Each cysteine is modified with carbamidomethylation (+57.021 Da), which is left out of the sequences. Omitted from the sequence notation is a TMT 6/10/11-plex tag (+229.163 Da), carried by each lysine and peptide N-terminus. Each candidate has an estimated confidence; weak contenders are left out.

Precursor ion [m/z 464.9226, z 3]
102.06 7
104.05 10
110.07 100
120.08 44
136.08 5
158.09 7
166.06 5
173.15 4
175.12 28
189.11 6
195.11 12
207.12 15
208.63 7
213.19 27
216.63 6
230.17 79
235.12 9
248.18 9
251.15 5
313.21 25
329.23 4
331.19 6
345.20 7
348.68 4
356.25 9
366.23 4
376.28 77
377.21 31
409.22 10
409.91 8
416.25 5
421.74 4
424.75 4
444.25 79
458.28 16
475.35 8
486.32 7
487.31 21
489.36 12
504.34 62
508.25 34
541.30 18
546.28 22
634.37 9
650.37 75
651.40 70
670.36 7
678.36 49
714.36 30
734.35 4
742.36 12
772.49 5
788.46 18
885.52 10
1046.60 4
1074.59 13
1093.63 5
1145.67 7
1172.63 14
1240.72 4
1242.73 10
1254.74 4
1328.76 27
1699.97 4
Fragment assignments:
- imm(M), 104.05
- imm(H), 110.07
- imm(F), 120.08
- cleaved tag, 230.17
- y1, 376.28
- b1, 377.21
- b2-CH4SO, 444.25
- y2-H2O, 486.32
- y2-NH3, 487.31
- y2, 504.34
- b2, 508.25
- b3-CH4SO, 541.30
- y3-NH3, 634.37
- y3, 651.40
- b4-CH4SO, 678.36
- a4, 714.36
- b4, 742.36
- y4, 788.46
- y5, 885.52
Call: M[Oxidation]MPHFQK [99%]
Elemental formula: C57[13C]8H103N13[15N]2O14S2; Monoisotopic mass: 1391.7459 Da; Precursor error: +0.0 ppm; Intensity explained: 61%; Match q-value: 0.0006; Protein match: Protein disulfide-isomerase A5 (PDIA5, Q14554); Species: Homo sapiens; Order taken from the database: none

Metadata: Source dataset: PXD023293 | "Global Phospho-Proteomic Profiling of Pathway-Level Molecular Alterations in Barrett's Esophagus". The specimen is from Homo sapiens. Experimental condition: material: esophageal biopsy; multiplexed: Barrett's esophagus, paired adjacent normal and non-Barrett's control biopsies. Digestion of the proteins employed trypsin. Analysis was carried out on Q Exactive HF-X. Peaks come from MaxQuant's processed lists, in which most multiply charged fragments are given as 1+.